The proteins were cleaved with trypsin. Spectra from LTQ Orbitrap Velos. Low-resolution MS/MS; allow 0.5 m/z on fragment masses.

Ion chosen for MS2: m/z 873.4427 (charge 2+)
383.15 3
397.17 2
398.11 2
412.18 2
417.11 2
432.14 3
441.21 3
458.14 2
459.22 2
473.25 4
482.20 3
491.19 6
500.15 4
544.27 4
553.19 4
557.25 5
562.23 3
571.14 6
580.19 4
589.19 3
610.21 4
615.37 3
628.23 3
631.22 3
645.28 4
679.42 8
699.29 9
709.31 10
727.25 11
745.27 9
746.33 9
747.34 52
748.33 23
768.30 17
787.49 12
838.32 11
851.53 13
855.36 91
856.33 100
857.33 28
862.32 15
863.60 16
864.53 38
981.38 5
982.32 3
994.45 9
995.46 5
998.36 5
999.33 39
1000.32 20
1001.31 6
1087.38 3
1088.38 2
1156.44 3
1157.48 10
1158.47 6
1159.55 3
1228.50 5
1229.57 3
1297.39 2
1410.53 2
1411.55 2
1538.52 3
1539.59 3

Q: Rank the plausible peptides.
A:
- TATDEAYK(+4.03)DPSNLQGK(+4.03)	very strong, 99%

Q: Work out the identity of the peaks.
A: 856.33 = a8, 747.34 = y7, 999.33 = b9, 864.53 = precursor-H2O^2+, 748.33 = y7 iso1, 1000.32 = b9 iso1, 862.32 = y8, 787.49 = y14^2+, 1157.48 = y10, 994.45 = y9, 679.42 = y12^2+, 1158.47 = y10 iso1, 571.14 = b6-H2O, 995.46 = y9 iso1, 1228.50 = y11, 981.38 = b9-H2O, 589.19 = b6, 1229.57 = y11 iso1, 1538.52 = b14, 432.14 = y4-NH3, 1539.59 = b14 iso1, 1410.53 = b13, 1297.39 = b12

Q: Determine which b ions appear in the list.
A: b6, b9, b12, b13 and b14.

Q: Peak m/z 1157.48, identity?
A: The peak at m/z 1157.48 is y10: the last 10 residues (YKDPSNLQGK), charge 1+.

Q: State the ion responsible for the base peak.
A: The peak at m/z 856.33 comes from a8, that is, the first 8 residues (TATDEAYK), charge 1+, minus CO.